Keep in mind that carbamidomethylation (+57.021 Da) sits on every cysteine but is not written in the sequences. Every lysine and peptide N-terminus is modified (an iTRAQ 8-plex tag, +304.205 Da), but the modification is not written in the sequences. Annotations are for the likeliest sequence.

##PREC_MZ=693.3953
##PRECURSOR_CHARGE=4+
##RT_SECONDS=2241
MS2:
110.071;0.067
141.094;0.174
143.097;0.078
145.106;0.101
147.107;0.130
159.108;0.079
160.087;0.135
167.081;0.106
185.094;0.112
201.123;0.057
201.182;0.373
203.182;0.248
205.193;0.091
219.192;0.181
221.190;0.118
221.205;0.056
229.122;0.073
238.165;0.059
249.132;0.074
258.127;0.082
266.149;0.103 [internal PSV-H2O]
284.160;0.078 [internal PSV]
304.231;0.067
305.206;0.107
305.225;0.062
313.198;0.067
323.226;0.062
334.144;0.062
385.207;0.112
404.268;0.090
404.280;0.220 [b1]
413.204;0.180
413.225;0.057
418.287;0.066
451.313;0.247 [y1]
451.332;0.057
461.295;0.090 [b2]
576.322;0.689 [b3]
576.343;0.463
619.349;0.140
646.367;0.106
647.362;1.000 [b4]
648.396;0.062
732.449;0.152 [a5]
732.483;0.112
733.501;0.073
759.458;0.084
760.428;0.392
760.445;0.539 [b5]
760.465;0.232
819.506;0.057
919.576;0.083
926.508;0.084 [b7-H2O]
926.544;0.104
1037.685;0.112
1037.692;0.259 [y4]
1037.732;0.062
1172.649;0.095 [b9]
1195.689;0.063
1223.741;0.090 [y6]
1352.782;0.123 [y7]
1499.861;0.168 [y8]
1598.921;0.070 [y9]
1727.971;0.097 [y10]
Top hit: VGDAIPSVEVFEGEPGKK
Match confidence: very strong
Monoisotopic mass: 2769.5681 Da
Precursor mass error: -5.8 ppm
Matched intensity: 43%
Bond coverage: 12 of 17
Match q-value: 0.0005
Protein's organism: Mus musculus

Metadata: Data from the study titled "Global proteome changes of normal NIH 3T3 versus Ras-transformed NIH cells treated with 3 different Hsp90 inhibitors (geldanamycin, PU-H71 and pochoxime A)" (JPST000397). The biological source of the sample is Mus musculus. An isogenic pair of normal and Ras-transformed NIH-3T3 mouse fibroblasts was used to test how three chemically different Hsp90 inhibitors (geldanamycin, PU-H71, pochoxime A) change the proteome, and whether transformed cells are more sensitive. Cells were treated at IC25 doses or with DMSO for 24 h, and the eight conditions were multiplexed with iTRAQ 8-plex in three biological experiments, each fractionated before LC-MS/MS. Sample details: material: cultured fibroblast cells; time: 24 h treatment; medium: DMEM with 10% fetal bovine serum; mixed in run: normal NIH-3T3 and Ras-transformed NIH-3T3 cells treated with vehicle (DMSO), geldanamycin, PU-H71 or pochoxime A. The peptides come from proteins digested with trypsin. The measurements were made on TripleTOF 5600.